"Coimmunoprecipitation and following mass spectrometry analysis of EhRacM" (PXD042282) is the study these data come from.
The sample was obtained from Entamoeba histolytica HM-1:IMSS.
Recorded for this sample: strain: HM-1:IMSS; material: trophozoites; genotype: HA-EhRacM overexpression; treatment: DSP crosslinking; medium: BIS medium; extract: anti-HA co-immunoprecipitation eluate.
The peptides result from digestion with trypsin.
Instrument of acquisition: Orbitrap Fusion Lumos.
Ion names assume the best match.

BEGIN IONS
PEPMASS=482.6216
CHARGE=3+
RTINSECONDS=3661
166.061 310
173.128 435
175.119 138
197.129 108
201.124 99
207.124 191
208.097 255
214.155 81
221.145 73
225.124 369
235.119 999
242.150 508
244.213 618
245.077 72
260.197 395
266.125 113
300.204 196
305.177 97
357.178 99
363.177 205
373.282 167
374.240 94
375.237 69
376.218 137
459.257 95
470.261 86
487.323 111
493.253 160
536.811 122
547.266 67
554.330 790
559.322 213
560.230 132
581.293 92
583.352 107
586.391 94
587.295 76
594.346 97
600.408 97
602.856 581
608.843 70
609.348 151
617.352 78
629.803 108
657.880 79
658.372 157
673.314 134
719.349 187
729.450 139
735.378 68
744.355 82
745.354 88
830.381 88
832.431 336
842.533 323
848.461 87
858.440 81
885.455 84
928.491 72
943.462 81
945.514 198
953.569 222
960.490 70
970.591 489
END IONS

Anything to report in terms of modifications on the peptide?
No.

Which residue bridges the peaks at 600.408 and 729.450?
For a gap of 129.042, the match is glutamate (E), with residue mass 129.043.

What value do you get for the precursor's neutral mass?
1444.843 Da, calculated as (m/z − 1.00728) × 3.

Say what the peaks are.
260.197 = y2 +IK, 373.282 = y3 +L, 600.408 = y5 +NI, 729.450 = y6 +E, 842.533 = y7 +L, 970.591 = y8 +Q, 554.330 = y9 2+ +H, 602.856 = y10 2+ +P, 242.150 = b2 +LQ, 960.490 = b8, 953.569 = y8-NH3, 594.346 = y10-NH3 2+, 657.880 = y11-H2O 2+, 658.372 = y11-NH3 2+, 225.124 = b2-NH3, 587.295 = b5-NH3, 943.462 = b8-NH3, 214.155 = a2, 357.178 = LEN internal, 363.177 = QPH internal, 470.261 = LENI internal, 719.349 = PHQLEN internal

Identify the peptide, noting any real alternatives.
LQPHQLENILIK
How sure: 99%
Runners-up: none
Probable second peptide in the scan: KSGGDDIAIVLVGAK/3 at m/z 481.61, with 374.240 = y4, 487.323 = y5, 560.230 = b6, 586.391 = y6, 673.314 = b7, 744.355 = b8